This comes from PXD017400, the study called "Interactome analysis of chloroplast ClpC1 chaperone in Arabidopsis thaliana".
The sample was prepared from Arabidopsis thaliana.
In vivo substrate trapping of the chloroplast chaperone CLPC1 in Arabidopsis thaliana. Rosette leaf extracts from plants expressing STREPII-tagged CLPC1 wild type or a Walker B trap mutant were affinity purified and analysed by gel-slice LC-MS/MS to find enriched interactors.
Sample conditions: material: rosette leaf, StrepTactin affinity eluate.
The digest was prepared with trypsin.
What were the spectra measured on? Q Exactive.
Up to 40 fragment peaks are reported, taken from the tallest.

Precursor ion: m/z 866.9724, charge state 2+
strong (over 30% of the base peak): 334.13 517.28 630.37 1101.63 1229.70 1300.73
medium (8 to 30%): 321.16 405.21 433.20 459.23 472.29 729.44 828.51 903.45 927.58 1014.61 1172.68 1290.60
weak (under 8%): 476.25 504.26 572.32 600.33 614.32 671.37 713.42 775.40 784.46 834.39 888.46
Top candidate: FGEVAGASSVVVLPVC[+71.0371]K
Confidence: more likely than not
Neutral mass: 1731.930 Da
Fragment ions: 321.16 y2, 476.25 a5, 504.26 b5, 517.28 y4, 630.37 y5, 729.44 y6, 828.51 y7, 927.58 y8, 1014.61 y9, 1101.63 y10, 1172.68 y11, 1229.70 y12, 1300.73 y13